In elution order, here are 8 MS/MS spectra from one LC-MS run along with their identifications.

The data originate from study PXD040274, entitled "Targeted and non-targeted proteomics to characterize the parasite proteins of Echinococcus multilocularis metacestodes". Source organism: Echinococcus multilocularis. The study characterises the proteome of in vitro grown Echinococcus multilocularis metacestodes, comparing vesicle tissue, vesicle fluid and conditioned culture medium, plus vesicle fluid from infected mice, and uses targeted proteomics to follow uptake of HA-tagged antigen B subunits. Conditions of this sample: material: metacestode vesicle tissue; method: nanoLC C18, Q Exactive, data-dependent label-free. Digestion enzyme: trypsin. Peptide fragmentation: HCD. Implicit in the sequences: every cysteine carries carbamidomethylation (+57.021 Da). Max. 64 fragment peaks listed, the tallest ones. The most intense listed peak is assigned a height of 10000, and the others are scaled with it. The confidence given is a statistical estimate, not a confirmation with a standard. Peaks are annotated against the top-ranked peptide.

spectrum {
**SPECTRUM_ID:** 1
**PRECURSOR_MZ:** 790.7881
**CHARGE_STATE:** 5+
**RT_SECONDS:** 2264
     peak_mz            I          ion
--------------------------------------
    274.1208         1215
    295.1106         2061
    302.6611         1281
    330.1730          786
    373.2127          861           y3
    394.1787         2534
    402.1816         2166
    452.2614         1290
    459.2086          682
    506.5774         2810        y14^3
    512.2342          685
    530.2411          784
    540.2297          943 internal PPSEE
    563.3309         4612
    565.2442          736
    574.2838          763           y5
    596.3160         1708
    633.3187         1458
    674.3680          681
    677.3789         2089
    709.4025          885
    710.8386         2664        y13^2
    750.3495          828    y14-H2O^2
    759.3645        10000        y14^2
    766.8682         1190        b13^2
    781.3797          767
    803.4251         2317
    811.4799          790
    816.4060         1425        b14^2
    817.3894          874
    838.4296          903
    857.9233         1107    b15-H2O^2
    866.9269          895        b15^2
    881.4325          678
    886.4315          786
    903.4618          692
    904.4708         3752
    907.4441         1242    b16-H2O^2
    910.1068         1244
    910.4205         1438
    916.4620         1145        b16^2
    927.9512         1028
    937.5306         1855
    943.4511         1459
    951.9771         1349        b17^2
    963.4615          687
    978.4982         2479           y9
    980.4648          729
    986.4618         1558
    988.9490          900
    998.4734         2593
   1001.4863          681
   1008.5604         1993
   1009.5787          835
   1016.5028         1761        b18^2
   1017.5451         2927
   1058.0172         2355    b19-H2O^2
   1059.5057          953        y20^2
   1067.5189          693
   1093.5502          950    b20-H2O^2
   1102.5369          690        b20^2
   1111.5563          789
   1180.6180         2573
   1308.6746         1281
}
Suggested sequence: LFFDVRPGSNFDHVTVAETAIDPPSEEPGHINSPEK with an M+1 precursor, 0.90
Intensity explained: 37% | Bond coverage: 12 of 35 | Protein match: Eukaryotic translation initiation factor 3 subunit D (EmuJ_001125000, A0A068YJN8) | Order not fixed by the main ion series: L1-H13, T19-A20, I21-D22, P24-E27, P28-I31, N32-S33, P34-K36

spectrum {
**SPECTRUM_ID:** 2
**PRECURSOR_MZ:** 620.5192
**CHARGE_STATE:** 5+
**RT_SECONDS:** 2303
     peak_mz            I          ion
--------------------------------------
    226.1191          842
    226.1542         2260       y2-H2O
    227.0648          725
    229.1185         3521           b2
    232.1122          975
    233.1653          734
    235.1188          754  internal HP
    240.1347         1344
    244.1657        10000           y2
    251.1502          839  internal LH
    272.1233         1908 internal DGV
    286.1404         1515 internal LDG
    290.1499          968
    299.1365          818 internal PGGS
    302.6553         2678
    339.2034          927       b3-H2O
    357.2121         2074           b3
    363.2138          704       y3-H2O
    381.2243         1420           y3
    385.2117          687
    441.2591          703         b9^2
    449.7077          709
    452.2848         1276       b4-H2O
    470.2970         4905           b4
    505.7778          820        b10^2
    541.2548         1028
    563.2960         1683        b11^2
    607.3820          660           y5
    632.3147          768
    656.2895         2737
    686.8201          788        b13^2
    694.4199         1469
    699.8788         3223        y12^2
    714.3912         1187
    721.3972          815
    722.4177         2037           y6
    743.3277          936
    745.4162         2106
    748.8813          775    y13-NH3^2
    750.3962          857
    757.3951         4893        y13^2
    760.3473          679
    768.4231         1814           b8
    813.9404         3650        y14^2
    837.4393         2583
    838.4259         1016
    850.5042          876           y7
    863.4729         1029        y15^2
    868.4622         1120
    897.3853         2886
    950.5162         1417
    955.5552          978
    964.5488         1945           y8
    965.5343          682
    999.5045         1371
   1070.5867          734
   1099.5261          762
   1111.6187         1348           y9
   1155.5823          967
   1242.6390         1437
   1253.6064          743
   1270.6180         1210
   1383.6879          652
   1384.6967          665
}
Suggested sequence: VEKIPGGSIEDSCVLDGVMFNKDILHPK with an M+1 precursor, 0.99
Intensity explained: 59% | Bond coverage: 18 of 27 | Protein match: T-complex protein 1 subunit gamma (EmuJ_000872100, A0A068YCU0) | Order not fixed by the main ion series: V1-E2, P5-S8, S12-C13, G17-M19, P27-K28

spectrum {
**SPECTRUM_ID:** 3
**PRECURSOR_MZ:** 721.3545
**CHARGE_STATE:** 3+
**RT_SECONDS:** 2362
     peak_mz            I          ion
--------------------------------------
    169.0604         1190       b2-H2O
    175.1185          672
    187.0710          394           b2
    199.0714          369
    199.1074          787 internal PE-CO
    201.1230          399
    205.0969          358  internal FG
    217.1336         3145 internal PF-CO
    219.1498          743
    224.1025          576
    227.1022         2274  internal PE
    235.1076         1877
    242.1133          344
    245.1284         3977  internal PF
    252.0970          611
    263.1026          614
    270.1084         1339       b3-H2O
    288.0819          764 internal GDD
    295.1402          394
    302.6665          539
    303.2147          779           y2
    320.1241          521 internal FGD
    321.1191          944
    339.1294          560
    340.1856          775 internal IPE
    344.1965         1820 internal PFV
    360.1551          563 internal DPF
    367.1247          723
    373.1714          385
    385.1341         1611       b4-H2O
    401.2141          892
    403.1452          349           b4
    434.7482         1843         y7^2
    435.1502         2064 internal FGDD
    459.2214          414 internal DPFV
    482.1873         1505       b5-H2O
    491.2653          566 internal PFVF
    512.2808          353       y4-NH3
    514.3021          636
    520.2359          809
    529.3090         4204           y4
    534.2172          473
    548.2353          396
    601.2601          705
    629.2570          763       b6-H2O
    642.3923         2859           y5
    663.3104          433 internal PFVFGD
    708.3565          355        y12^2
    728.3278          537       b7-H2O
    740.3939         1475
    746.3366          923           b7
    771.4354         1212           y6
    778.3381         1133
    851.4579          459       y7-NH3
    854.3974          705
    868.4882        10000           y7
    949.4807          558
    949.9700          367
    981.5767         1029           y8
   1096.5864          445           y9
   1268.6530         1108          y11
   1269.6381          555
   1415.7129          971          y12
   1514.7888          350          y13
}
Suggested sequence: EGTDPFVFGDDIPELPERK with an M+1 precursor, 0.99
Intensity explained: 74% | Bond coverage: 12 of 18 | Order not fixed by the main ion series: E1-G2, T3-D4, P5-F6, G9-D10, P16-E17, R18-K19

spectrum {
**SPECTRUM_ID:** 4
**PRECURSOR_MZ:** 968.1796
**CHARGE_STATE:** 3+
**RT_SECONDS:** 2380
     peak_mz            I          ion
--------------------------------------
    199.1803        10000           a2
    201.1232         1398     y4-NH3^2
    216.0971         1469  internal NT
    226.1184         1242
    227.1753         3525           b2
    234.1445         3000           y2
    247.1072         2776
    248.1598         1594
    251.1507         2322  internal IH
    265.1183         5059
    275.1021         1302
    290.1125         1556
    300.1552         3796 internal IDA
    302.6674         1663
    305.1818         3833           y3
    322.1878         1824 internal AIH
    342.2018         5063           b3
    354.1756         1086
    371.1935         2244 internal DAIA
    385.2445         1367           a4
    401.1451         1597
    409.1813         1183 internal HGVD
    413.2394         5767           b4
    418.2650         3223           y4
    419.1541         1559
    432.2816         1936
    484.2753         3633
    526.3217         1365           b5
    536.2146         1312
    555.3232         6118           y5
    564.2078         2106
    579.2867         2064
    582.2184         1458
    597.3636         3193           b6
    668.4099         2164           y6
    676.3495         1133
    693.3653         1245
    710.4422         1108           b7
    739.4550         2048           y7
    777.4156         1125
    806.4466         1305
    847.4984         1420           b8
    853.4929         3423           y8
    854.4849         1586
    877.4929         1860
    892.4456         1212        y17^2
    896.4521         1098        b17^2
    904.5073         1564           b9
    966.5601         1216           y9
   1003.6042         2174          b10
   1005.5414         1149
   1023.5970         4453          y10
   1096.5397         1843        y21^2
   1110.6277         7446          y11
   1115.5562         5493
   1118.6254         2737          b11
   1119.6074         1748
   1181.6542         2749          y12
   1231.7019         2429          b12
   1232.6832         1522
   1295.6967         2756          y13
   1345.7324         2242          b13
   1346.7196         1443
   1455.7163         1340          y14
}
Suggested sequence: LIDAIAIHGVDLNTCNASGLNALHLASK with an M+1 precursor, 0.99
Intensity explained: 67% | Bond coverage: 25 of 27 | Protein match: Ankyrin: unc (EmuJ_001107000, A0A068YJ55) | Order not fixed by the main ion series: S27-K28

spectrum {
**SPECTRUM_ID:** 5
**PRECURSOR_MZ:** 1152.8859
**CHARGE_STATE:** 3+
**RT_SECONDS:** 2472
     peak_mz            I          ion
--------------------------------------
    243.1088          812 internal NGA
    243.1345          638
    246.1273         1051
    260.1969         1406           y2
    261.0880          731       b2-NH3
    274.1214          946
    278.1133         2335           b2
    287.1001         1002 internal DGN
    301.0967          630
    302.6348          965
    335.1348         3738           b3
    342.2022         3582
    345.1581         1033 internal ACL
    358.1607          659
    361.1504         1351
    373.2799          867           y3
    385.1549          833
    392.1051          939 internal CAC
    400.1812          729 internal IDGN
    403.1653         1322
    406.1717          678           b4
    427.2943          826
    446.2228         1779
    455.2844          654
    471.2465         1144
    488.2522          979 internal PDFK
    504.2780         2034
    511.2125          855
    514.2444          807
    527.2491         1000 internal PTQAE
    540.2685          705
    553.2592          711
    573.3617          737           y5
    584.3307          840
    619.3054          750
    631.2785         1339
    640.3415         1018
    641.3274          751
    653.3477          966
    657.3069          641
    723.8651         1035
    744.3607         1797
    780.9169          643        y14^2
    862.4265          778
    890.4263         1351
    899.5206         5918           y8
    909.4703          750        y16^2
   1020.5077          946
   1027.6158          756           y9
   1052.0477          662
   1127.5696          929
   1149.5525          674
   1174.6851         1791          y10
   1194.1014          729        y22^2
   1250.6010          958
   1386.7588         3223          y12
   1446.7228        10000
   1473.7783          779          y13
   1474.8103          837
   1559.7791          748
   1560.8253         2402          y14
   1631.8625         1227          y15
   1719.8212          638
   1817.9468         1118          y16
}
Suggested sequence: YNGASCACLAGIDGNIWASSPDFKPTQAEILK with an M+2 precursor, 0.85; YNGASCACLAGIDGN[Deamidated]IWASSPDFKPTQAEILK with an M+1 precursor, 0.05
The 1 Da shift has two readings: isotope or deamidation.
Intensity explained: 42% | Bond coverage: 15 of 31 | Protein match: Profilin (EmuJ_000122100, A0A087VYZ7) | Order not fixed by the main ion series: Y1-N2, S5-A10, G11-I16, P21-D22, P25-Q27, A28-E29, L31-K32

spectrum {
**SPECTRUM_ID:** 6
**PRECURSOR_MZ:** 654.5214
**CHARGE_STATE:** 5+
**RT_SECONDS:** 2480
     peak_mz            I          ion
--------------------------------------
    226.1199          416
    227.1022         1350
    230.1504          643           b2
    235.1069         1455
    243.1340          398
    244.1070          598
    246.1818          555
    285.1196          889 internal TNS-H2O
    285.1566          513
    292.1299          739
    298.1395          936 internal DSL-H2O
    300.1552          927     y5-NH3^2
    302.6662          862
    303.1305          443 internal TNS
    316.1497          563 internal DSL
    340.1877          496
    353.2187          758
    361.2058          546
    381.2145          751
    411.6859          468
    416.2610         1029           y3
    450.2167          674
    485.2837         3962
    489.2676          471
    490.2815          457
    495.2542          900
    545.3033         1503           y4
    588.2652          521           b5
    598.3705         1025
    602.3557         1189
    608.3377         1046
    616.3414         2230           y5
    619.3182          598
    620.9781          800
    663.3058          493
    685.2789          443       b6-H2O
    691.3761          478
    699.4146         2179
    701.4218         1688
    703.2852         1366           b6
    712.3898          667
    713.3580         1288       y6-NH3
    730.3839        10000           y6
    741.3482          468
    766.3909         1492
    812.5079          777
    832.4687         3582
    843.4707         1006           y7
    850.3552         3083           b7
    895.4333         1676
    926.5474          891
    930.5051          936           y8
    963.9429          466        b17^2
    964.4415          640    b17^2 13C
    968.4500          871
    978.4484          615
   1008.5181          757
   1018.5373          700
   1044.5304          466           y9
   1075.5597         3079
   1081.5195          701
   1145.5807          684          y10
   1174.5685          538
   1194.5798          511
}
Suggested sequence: TKNEDDFVDSLFNSAKDPVTNSINAEQLR with an M+1 precursor, 0.90
Intensity explained: 41% | Bond coverage: 13 of 28 | Protein match: Calpain (EmuJ_000719700, A0A068YBR8) | Order not fixed by the main ion series: T1-K2, N3-D5, V8-D17, P18-V19, Q27-R29

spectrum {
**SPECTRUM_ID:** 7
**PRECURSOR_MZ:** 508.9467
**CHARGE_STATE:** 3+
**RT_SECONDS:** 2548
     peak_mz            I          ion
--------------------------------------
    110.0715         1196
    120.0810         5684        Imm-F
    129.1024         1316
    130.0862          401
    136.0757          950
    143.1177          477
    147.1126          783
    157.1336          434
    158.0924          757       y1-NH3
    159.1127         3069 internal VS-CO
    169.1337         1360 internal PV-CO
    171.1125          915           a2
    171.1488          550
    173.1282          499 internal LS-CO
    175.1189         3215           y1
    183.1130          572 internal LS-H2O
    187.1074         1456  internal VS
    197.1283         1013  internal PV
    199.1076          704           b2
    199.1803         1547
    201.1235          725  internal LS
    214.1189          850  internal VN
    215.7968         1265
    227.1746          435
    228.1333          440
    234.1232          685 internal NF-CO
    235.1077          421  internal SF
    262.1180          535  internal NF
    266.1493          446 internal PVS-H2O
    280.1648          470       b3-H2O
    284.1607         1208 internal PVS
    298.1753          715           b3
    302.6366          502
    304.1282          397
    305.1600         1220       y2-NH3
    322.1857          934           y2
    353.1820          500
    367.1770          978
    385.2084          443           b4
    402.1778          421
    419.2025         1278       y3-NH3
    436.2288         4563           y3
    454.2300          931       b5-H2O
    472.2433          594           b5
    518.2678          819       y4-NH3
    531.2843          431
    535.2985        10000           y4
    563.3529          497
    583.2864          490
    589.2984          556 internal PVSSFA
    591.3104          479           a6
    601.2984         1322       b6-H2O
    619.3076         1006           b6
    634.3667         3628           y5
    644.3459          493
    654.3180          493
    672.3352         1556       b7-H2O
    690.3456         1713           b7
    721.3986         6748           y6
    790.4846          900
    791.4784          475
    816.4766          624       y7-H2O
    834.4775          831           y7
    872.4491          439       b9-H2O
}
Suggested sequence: TPVSSFALSVVNFR with an M+1 precursor, 0.99
Intensity explained: 80% | Bond coverage: 12 of 13 | Protein match: Tissue type plasminogen activator (EmuJ_000096600, A0A087VYK7) | Order not fixed by the main ion series: T1-P2

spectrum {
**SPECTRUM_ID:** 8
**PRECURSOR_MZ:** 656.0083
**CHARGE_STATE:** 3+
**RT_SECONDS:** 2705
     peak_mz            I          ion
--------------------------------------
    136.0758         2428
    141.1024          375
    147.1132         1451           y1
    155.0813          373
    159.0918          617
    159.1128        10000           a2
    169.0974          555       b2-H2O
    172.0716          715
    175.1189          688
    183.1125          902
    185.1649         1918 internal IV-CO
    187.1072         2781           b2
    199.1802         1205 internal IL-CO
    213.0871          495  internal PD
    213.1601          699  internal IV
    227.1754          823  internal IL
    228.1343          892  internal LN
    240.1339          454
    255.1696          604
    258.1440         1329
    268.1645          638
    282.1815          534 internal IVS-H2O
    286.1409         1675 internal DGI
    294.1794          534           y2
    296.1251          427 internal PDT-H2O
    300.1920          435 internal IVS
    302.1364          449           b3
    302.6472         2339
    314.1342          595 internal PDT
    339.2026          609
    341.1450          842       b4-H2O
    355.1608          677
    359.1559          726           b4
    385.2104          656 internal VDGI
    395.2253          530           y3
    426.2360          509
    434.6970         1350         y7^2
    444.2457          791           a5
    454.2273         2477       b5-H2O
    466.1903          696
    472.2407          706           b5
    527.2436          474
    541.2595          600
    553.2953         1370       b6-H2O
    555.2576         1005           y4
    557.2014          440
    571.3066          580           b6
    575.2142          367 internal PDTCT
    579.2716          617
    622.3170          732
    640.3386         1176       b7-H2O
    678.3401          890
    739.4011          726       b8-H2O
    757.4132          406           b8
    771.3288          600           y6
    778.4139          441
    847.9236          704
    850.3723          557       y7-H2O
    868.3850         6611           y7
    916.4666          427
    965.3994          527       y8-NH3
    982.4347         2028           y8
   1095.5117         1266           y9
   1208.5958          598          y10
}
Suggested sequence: SVDGIVSVILNPDTCTFK with an M+1 precursor, 0.99
Intensity explained: 73% | Bond coverage: 14 of 17 | Protein match: Fragile X mental retardation syndrome (EmuJ_000853200, A0A068Y817) | Order not fixed by the main ion series: S1-V2, S7-V8, D13-T14